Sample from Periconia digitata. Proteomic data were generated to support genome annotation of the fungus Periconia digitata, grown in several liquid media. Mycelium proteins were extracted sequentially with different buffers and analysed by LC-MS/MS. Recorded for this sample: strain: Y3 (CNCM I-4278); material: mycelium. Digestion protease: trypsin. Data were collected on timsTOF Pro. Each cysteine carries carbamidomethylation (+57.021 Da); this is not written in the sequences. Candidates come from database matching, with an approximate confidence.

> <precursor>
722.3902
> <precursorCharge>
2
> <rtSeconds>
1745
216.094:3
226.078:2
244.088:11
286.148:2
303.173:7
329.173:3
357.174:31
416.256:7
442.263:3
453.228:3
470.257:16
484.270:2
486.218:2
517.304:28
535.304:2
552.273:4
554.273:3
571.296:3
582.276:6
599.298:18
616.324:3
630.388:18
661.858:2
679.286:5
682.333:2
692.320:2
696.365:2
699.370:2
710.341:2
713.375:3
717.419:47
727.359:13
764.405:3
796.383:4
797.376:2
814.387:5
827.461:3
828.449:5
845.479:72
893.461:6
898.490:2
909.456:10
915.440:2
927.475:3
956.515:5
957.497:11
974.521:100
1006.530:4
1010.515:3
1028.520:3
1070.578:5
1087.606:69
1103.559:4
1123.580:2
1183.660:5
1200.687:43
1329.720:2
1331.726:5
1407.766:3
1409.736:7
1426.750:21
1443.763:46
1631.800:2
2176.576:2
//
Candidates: {"NELLEQSITLQR": "confident"}
Mods: none; Formula: C61H106N18O22; Mass error: -4.9 ppm; Matched intensity: 87%; Bond coverage: 10 of 11; Species: Periconia digitata; Neutral mass: 1442.766 Da; Order not shown by the fragments: Q11-R12
Peak assignments:
974.521,y8
845.479,y7
1087.606,y9
717.419,y6
1443.763,prec
1200.687,y10
357.174,b3
517.304,y4
599.298,b5
630.388,y5
470.257,b4
727.359,b6
244.088,b2
957.497,y8-NH3
909.456,b8-H2O
303.173,y2
416.256,y3
582.276,b5-NH3
828.449,y7-NH3
814.387,b7
1070.578,y9-NH3
1183.660,y10-NH3
956.515,y8-H2O
796.383,b7-H2O
827.461,y7-H2O
1028.520,b9
713.375,prec-H2O(2+)
1010.515,b9-H2O
927.475,b8
329.173,a3
453.228,b4-NH3
216.094,a2
442.263,a4
535.304,y9-H2O(2+)
1329.720,y11
710.341,b6-NH3
286.148,y2-NH3
226.078,b2-H2O
1123.580,b10-H2O
484.270,internal LLEQ